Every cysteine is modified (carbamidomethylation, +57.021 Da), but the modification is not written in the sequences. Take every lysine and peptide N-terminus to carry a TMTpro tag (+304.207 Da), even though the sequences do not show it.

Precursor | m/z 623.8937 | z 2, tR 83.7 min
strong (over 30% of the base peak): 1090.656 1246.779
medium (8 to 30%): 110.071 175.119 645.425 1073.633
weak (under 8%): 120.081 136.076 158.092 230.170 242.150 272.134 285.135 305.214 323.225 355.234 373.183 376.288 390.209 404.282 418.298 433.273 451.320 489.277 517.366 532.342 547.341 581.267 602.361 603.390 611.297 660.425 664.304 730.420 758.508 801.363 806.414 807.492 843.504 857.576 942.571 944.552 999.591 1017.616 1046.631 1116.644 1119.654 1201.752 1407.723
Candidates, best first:
1. VLQIVTNR [0.99]
PTMs: only the fixed ones; Calculated mass: 1245.7730 Da; Explained intensity: 30%; Bond coverage: 6 of 7; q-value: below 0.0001; Species: Mus musculus
Fragment matches: 158.092 = y1-NH3, 175.119 = y1, 272.134 = y2-NH3, 305.214 = cleaved tag, 373.183 = y3-NH3, 376.288 = a1, 390.209 = y3, 404.282 = b1, 489.277 = y4, 517.366 = b2, 602.361 = y5, 645.425 = b3, 730.420 = y6, 758.508 = b4, 843.504 = y7, 857.576 = b5, 1246.779 = precursor

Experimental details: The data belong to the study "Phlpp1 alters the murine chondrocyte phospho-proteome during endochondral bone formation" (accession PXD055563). The sample analysed here came from Mus musculus. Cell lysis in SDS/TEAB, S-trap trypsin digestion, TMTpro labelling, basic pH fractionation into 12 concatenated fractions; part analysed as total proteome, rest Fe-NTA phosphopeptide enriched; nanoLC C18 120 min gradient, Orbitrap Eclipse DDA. Sample conditions: material: chondrocytes; extract: total protein (unenriched); fraction: 06. Protein cleavage by trypsin.